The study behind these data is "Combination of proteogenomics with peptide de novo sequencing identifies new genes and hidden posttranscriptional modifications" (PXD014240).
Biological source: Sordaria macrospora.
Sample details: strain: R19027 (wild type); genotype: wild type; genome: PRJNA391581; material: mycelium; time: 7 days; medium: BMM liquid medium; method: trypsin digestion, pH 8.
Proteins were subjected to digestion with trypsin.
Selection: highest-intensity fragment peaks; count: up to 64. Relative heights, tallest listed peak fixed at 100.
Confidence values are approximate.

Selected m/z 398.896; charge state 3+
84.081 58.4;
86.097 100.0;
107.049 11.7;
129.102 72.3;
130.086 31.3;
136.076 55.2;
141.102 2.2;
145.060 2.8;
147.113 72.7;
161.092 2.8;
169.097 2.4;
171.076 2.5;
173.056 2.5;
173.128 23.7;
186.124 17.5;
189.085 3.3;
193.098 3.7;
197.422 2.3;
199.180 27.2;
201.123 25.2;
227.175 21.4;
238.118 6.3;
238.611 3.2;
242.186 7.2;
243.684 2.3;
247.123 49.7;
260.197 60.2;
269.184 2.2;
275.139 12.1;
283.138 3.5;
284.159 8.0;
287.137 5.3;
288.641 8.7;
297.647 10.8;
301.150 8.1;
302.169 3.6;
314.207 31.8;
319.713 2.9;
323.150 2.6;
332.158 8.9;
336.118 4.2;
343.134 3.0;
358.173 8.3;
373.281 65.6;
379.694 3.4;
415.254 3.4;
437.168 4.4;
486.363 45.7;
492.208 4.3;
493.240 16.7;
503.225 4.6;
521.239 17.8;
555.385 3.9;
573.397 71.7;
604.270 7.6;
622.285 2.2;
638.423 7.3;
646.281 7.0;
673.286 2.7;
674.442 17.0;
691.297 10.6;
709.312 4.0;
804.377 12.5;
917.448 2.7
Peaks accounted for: 147.113 y1; 260.197 y2; 373.281 y3; 486.363 y4; 243.684 y4^2+; 573.397 y5; 674.442 y6; 186.124 b2; 301.150 b3; 358.173 b4; 521.239 b5; 622.285 b6; 709.312 b7; 129.102 y1-H2O; 130.086 y1-NH3; 242.186 y2-H2O; 555.385 y5-H2O; 169.097 b2-NH3; 283.138 b3-H2O; 171.076 b4-NH3^2+; 503.225 b5-H2O; 604.270 b6-H2O; 691.297 b7-H2O; 804.377 b8-H2O; 493.240 a5; 145.060 int. DG-CO; 161.092 int. TS-CO; 173.056 int. DG; 173.128 int. SL-CO; 189.085 int. TS; 199.180 int. LL-CO; 201.123 int. SL; 227.175 int. LL; 284.159 int. TSL-H2O; 302.169 int. TSL; 314.207 int. SLL; 336.118 int. DGY; 415.254 int. TSLL; 437.168 int. DGYT; 84.081 imm(K-NH3); 86.097 imm(L/I); 136.076 imm(Y)
ID: GKDGYTSLLIK
Estimated confidence: 0.99
Alternatives: none
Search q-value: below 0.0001 | Species: Sordaria macrospora | Measured neutral mass: 1193.666 Da | Order taken from the database: G1-K2